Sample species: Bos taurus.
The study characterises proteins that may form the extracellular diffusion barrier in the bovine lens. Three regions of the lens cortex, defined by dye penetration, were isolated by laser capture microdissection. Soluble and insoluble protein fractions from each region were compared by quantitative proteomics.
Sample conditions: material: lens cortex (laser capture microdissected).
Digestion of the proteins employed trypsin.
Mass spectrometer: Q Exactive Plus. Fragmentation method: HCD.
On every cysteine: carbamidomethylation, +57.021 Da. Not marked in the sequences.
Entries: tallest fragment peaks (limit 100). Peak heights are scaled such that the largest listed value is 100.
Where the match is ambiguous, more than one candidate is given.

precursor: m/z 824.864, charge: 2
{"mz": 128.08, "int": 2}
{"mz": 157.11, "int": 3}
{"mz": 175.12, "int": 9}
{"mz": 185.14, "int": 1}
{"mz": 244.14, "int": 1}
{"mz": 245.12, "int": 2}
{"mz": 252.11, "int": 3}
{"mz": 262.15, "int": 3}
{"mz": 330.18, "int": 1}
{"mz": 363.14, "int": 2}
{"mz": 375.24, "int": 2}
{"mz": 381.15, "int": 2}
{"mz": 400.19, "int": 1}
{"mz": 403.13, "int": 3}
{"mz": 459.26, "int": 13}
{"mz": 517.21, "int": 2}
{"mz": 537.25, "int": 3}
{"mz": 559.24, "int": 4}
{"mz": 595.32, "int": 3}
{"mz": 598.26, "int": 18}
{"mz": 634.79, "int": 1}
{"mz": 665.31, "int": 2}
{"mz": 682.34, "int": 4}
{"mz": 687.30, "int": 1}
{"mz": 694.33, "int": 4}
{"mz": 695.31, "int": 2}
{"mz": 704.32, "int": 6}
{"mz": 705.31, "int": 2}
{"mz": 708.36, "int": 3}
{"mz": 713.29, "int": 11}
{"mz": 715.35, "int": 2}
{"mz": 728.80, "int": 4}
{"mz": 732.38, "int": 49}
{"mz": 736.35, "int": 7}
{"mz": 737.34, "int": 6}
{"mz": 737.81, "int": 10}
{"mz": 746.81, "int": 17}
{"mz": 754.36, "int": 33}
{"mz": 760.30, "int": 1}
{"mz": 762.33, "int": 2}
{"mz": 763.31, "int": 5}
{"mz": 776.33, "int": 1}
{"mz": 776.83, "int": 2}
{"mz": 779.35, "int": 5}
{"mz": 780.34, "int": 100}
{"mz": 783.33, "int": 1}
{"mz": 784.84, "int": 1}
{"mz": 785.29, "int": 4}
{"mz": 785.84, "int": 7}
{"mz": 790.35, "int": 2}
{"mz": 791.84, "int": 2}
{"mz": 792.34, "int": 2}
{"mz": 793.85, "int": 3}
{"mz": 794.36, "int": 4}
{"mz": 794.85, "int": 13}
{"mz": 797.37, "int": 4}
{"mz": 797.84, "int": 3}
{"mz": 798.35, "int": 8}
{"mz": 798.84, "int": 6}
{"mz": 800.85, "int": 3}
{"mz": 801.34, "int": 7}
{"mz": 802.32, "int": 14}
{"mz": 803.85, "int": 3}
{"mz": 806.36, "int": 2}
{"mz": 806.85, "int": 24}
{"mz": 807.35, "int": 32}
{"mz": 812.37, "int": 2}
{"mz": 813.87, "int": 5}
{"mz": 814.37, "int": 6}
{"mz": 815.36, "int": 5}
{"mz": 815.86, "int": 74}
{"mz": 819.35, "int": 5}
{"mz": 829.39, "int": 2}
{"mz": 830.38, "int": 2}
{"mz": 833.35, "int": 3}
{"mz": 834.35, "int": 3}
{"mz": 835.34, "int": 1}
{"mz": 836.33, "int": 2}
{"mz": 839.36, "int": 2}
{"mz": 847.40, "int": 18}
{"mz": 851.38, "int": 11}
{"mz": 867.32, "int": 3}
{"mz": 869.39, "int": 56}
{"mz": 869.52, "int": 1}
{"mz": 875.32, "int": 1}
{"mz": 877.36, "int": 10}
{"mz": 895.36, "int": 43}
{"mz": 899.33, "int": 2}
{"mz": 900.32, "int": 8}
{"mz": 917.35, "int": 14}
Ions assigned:
m/z 175.12: y1
m/z 262.15: y2
m/z 375.24: y3
m/z 595.32: y5
m/z 732.38: y6
m/z 847.40: y7
m/z 252.11: b2
m/z 403.13: b3
m/z 559.24: b4
m/z 687.30: b5
m/z 802.32: b6
m/z 917.35: b7
m/z 737.81: b12 2+
m/z 157.11: y1-H2O
m/z 244.14: y2-H2O
m/z 245.12: y2-NH3
m/z 715.35: y6-NH3
m/z 829.39: y7-H2O
m/z 830.38: y7-NH3
m/z 785.29: b6-NH3
m/z 899.33: b7-H2O
m/z 900.32: b7-NH3
m/z 728.80: b12-H2O 2+
m/z 815.86: precursor-H2O 2+
m/z 400.19: RQD internal
Plausible peptides:
* HNERQDDHGYISR + a sodium ion in place of a proton (+21.982 Da) (site open) 0.90
Taxon: Bos taurus | Precursor neutral mass: 1647.713 Da